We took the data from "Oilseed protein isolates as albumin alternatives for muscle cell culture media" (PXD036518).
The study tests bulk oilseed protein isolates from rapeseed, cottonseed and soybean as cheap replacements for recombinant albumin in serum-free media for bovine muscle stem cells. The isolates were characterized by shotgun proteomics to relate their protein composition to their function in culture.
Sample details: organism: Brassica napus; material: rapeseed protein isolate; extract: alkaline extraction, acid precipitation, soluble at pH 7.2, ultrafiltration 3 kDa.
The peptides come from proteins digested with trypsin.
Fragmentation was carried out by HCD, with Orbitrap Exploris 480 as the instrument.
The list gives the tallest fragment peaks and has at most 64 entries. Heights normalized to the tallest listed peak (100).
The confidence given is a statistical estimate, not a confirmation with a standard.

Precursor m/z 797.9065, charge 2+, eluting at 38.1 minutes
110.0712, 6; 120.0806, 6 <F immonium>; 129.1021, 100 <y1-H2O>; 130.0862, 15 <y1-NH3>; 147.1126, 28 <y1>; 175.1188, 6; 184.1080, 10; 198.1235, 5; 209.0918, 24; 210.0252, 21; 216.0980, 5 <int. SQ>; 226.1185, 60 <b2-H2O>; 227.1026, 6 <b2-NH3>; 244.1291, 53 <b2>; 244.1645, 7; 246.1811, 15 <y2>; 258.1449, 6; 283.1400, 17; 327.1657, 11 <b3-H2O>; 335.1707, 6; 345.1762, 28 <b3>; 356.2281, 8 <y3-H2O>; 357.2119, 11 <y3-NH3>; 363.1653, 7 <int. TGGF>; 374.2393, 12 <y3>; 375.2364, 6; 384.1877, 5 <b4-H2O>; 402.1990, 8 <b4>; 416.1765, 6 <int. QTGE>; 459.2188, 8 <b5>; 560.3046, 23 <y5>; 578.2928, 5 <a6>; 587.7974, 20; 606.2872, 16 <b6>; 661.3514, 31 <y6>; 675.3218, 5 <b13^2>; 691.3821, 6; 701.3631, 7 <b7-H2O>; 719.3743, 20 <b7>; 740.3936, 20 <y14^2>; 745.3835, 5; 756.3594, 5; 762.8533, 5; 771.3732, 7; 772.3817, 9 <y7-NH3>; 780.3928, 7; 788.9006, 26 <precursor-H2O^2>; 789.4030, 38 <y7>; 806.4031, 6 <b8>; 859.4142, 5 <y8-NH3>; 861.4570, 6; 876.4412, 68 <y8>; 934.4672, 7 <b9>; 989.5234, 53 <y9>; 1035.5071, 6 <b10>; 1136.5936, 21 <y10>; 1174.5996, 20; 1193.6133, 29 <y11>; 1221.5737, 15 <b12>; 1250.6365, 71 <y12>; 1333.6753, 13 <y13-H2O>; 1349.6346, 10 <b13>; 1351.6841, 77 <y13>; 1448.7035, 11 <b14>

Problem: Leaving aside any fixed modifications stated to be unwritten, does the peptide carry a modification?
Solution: No modifications to list.

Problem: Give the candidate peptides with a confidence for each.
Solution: DKTGGFLSQTGEQVK, 99%

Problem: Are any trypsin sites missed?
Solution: 1 in total, after K2.

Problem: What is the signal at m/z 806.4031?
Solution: The signal at m/z 806.4031 is annotated b8: the first 8 residues (DKTGGFLS), charge 1+.